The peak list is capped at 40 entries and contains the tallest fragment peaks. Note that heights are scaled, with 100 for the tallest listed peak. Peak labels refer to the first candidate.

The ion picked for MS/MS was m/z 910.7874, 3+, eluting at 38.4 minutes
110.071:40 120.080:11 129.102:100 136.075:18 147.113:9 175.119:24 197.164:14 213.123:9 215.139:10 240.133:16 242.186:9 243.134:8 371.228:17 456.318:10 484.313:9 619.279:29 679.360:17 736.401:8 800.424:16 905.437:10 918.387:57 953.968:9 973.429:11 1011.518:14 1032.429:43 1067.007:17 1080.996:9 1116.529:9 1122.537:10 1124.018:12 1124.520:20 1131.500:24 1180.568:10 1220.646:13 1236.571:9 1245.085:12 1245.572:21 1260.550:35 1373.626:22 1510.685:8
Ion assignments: {"y_1": 175.119, "y_6": 619.279, "y_9": 918.387, "y_10": 1032.429, "y_11": 1131.500, "y_12": 1260.550, "y_13": 1373.626, "y_14": 1510.685, "y_18++": 973.429, "y_21++": 1124.018, "y_22++": 1180.568, "y_23++": 1245.085, "b_2": 242.186, "b_3": 371.228, "b_4": 484.313, "b_11": 1220.646, "b_12++": 679.360, "b_14++": 800.424, "y_23-NH3++": 1236.571, "a_4": 456.318, "internal TI": 215.139, "internal IE": 243.134, "imm H": 110.071, "imm Y": 136.075, "y_21++ isotope": 1124.520}
Best hit: KIEISTIASNYHLEVNPSDAGNSDR
ID confidence: good, 90%
PTMs: none | Molecular formula: C115H184N34O43 | Intensity explained: 64% | Cleavages seen: 12 of 24 | Residues the ladder does not order: K1-I2, S5-I7, A8-Y11, P17-D19, A20-D24

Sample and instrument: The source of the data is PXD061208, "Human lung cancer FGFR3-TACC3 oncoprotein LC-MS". The sample originates from Homo sapiens. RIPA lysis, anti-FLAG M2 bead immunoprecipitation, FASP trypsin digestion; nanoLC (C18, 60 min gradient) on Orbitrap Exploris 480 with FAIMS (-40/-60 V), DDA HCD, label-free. Sample details: strain: A549; material: cell lysate immunoprecipitate; genotype: FGFR3 overexpression; extract: anti-FLAG immunoprecipitation. Digestion was done with trypsin. Spectra were acquired by HCD fragmentation; the instrument was Orbitrap Exploris 480.